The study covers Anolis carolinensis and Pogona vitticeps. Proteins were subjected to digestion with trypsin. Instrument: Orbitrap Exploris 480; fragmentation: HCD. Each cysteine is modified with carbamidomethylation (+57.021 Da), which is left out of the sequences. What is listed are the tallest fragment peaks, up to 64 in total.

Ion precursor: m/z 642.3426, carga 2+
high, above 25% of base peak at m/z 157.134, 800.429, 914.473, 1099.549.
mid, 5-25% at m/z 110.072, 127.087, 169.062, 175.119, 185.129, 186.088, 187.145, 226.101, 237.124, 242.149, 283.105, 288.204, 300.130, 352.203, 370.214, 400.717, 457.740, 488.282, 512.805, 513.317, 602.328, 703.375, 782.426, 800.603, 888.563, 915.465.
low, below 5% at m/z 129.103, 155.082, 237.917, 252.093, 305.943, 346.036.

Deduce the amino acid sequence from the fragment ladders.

The neutral mass of the precursor (m/z 642.3426, 2+) is 1282.671 Da.

The y-ion series, read from the C-terminus, with a start of 19.018 (water plus a proton):
y1 175.119: +156.101 = R
y2 288.204: +113.085 = L/I
y4 488.282: +200.078 = a gap that could be A + E
y5 602.328: +114.046 = N
y6 703.375: +101.047 = T
y7 800.429: +97.054 = P
y8 914.473: +114.044 = N
y10 1099.549: +185.076 = a gap that could be A + N, or G + Q
Last y ion to whole peptide (MH+): 184.13 = a gap that could be A + L/I

b series | from N-terminus | start H+ (1.007):
b2 185.129: +184.122 = a gap that could be A + L/I
b3 242.149: +57.020 = G
b4 370.214: +128.065 = Q

These steps get as far as <184.122>GQNPTN<200.078>LR, leaving the gaps open. Each L may be isoleucine.

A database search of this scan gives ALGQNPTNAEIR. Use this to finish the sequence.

AL weighs 184.121, for the gap of 184.122.
AE weighs 200.080, for the gap of 200.078.
The peptide's calculated mass is 1282.663 Da.

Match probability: 0.99
Assignments:
| m/z | ion |
|---|---|
| 800.429 | y7 |
| 914.473 | y8 |
| 157.134 | a2 |
| 1099.549 | y10 |
| 185.129 | b2 |
| 186.088 | int(GQ) |
| 175.119 | y1 |
| 288.204 | y2 |
| 400.717 | y7^2+ |
| 602.328 | y5 |
| 300.130 | int(GQN) |
| 352.203 | b4-H2O |
| 703.375 | y6 |
| 488.282 | y4 |
| 457.740 | y8^2+ |
| 370.214 | b4 |
| 242.149 | b3 |